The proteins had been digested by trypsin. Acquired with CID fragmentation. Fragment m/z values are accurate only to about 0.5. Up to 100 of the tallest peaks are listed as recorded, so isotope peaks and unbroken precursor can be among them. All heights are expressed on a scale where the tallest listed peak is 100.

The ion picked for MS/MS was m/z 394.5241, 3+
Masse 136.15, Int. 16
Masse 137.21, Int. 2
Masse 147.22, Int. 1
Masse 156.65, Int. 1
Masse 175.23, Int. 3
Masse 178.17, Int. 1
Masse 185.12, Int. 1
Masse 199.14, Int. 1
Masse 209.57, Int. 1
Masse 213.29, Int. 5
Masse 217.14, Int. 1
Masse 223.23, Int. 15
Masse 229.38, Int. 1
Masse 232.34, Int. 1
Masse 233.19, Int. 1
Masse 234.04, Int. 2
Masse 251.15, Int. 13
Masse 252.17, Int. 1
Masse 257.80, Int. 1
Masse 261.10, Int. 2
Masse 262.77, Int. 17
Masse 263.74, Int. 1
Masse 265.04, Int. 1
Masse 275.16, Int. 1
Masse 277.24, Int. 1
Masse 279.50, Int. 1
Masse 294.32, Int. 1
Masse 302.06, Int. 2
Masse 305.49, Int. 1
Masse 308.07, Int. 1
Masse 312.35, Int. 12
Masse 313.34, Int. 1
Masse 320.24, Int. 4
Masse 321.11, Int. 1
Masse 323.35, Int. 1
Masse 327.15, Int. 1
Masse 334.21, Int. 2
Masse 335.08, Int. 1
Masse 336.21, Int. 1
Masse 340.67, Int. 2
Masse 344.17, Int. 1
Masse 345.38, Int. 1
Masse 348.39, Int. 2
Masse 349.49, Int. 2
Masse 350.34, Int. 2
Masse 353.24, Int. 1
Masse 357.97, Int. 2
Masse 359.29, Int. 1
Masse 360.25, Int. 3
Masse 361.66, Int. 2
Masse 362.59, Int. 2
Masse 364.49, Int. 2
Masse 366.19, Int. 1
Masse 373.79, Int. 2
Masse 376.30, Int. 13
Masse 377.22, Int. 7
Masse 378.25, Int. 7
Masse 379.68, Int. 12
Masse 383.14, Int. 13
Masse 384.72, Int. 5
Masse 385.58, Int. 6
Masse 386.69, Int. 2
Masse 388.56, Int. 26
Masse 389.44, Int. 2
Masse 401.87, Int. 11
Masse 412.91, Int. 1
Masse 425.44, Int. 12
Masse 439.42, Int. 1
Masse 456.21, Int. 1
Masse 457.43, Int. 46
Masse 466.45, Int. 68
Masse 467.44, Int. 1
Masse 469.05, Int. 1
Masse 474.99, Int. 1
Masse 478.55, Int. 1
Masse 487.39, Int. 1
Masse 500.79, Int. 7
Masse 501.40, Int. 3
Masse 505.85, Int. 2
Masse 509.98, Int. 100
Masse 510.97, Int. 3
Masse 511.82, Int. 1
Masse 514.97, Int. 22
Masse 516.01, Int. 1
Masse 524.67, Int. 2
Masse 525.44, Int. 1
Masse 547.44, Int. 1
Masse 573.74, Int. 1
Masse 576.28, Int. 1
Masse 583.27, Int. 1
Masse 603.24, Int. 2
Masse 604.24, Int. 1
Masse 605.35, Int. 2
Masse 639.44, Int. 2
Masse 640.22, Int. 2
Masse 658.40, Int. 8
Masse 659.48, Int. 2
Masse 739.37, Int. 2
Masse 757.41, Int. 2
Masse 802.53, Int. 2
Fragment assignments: 136.15 is imm. Y, 175.23 is y1, 213.29 is y3++, 223.23 is a2, 251.15 is b2, 262.77 is y4++, 312.35 is y2, 320.24 is y5++, 401.87 is y6++, 425.44 is y3, 457.43 is y7-H2O++, 466.45 is y7++, 509.98 is y8++, 639.44 is y5, 658.40 is b5, 659.48 is b5 13C, 757.41 is b6
Peptide: YSEYDVLHR
Estimated confidence: confident, 99%
Lower-ranked matches: none
PTMs: none
Monoisotopic mass: 1180.5513 Da
Mass error: -0.7 ppm
Matched intensity: 60%
Protein's organism: Butyrivibrio fibrisolvens
Neutral mass: 1180.550 Da